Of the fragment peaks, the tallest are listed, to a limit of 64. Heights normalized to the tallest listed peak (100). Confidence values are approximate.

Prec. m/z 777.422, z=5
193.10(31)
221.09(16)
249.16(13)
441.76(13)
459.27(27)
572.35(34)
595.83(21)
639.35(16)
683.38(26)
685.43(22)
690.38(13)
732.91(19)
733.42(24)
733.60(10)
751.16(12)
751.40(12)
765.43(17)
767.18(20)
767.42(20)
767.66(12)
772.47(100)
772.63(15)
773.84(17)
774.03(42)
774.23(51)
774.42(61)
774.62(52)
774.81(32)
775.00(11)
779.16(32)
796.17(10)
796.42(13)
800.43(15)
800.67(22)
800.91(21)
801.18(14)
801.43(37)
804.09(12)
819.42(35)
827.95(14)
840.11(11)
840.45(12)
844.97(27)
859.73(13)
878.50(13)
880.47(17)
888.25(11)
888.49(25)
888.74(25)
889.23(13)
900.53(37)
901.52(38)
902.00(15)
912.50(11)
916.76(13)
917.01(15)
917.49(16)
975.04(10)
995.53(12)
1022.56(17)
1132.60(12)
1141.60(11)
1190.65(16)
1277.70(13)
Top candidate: GYLDKLEPSKITKFENAFLSHVISQHQSLLGNIR
Estimated confidence: 0.90
Calculated mass: 3882.0792 Da
Matched intensity: 57%
Bonds covered: 16 of 33
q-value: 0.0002
Protein match: ATP synthase F(1) complex subunit alpha, mitochondrial (Atp5f1a, Q03265)
Precursor neutral mass: 3882.074 Da
Stretches of unproven order: G1-Y2, L3-L6, P8-I11, T12-K13, F14-A17, I23-H26, G31-R34
Interpreted peaks:
193.10(31) = a2
221.09(16) = b2
249.16(13) = n/a
441.76(13) = y8-18^2
459.27(27) = y4
572.35(34) = y5
595.83(21) = n/a
639.35(16) = n/a
683.38(26) = y12^2
685.43(22) = y6
690.38(13) = b6
732.91(19) = y13^2
733.42(24) = y13^2+i
733.60(10) = n/a
751.16(12) = n/a
751.40(12) = n/a
765.43(17) = n/a
767.18(20) = n/a
767.42(20) = n/a
767.66(12) = n/a
772.47(100) = y7
772.63(15) = n/a
773.84(17) = parent-18^5
774.03(42) = parent-17^5
774.23(51) = parent-17^5+i
774.42(61) = parent-17^5+2i
774.62(52) = parent-17^5+3i
774.81(32) = n/a
775.00(11) = n/a
779.16(32) = n/a
796.17(10) = n/a
796.42(13) = n/a
800.43(15) = n/a
800.67(22) = n/a
800.91(21) = n/a
801.18(14) = n/a
801.43(37) = y14^2
804.09(12) = y21^3
819.42(35) = b7
827.95(14) = n/a
840.11(11) = b22^3
840.45(12) = n/a
844.97(27) = y15^2
859.73(13) = n/a
878.50(13) = n/a
880.47(17) = y23^3
888.25(11) = n/a
888.49(25) = n/a
888.74(25) = n/a
889.23(13) = n/a
900.53(37) = y8
901.52(38) = y16^2
902.00(15) = n/a
912.50(11) = n/a
916.76(13) = n/a
917.01(15) = n/a
917.49(16) = n/a
975.04(10) = y17^2
995.53(12) = n/a
1022.56(17) = n/a
1132.60(12) = b20-18^2
1141.60(11) = b20^2
1190.65(16) = n/a
1277.70(13) = n/a

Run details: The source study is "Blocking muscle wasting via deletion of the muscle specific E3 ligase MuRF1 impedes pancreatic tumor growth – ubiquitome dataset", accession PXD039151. The sample was taken from Mus musculus. Recorded for this sample: material: tibialis anterior muscle (pooled); extract: diGly (K-ε-GG) ubiquitin remnant peptide enrichment. Digest: trypsin. Setup: Orbitrap Fusion Lumos, HCD.